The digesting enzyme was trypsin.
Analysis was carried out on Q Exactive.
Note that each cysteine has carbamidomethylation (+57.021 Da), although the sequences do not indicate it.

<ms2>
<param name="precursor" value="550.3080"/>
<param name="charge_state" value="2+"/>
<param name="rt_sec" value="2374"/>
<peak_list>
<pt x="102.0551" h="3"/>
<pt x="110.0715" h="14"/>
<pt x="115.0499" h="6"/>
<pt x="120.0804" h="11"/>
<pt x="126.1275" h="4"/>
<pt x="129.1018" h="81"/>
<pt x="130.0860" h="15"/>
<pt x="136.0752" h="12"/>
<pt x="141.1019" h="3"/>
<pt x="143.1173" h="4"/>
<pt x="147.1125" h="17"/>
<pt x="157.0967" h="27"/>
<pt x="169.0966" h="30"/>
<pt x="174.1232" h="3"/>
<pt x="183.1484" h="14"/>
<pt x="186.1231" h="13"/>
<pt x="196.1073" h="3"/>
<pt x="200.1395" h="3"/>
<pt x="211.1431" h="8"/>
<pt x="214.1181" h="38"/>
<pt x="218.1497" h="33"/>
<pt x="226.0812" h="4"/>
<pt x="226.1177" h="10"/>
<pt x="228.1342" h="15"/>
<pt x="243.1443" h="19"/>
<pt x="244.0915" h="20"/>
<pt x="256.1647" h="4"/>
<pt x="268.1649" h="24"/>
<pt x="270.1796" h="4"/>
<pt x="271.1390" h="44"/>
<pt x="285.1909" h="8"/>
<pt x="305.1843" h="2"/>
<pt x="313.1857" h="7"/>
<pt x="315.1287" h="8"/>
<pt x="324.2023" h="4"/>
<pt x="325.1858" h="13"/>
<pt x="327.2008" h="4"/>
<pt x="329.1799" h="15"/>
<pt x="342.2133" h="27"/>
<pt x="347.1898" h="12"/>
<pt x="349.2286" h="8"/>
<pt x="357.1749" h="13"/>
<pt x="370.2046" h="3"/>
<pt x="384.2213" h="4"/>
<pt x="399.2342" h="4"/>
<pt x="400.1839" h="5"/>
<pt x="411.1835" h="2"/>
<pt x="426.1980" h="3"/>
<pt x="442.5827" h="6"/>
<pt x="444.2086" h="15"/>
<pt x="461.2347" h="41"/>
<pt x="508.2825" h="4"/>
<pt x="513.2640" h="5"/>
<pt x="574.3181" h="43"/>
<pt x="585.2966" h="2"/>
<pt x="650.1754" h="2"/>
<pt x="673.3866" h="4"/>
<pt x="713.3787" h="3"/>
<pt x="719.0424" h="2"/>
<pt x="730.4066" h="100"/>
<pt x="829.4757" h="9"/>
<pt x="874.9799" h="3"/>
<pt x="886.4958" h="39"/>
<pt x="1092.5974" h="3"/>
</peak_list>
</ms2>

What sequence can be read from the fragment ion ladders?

The precursor at m/z 550.3080, charge 2+, has a neutral mass of 1098.601 Da.

Series: y; read from: C-terminus; start: water plus a proton (19.018):
y1 147.1125: +128.0947 = K
y2 218.1497: +71.0372 = A
y3 347.1898: +129.0401 = E
y4 461.2347: +114.0449 = N
y5 574.3181: +113.0834 = L/I
y6 673.3866: +99.0685 = V
y7 730.4066: +57.0200 = G
y8 829.4757: +99.0691 = V
y9 886.4958: +57.0201 = G
From: last y ion; to: whole peptide (MH+); difference: 213.11 = a mass that would fit G + R, or N + V

b ions in order from the N-terminus, measured from a proton (1.007):
b 115.0499: +114.0426 = a mass that would fit N, or G + G
b 214.1181: +99.0682 = V
b 271.1390: +57.0209 = G
b 370.2046: +99.0656 = V

Result: <114.0426>VGVGVLNEAK, incomplete where a mass is shown. L is written for L/I.

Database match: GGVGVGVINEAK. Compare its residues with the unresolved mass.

- GG: calculated 114.043, observed 114.0426
Its calculated mass is 1098.603 Da, and the precursor gives 1098.601.

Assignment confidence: secure
Peak annotations:
m/z 147.1125: y1+
m/z 218.1497: y2+
m/z 347.1898: y3+
m/z 461.2347: y4+
m/z 574.3181: y5+
m/z 673.3866: y6+
m/z 730.4066: y7+
m/z 829.4757: y8+
m/z 886.4958: y9+
m/z 115.0499: b2+
m/z 214.1181: b3+
m/z 271.1390: b4+
m/z 370.2046: b5+
m/z 129.1018: y1-H2O+
m/z 130.0860: y1-NH3+
m/z 200.1395: y2-H2O+
m/z 329.1799: y3-H2O+
m/z 444.2086: y4-NH3+
m/z 713.3787: y7-NH3+
m/z 196.1073: b3-H2O+
m/z 508.2825: b7-H2O+
m/z 186.1231: a3+
m/z 243.1443: a4+
m/z 342.2133: a5+
m/z 157.0967: GV internal
m/z 226.0812: NE-H2O internal
m/z 228.1342: IN internal
m/z 244.0915: NE internal
m/z 256.1647: VGV internal
m/z 270.1796: GVI internal
m/z 313.1857: GVGV internal
m/z 315.1287: NEA internal
m/z 327.2008: VIN internal
m/z 357.1749: INE internal
m/z 384.2213: GVIN internal
m/z 102.0551: Imm-E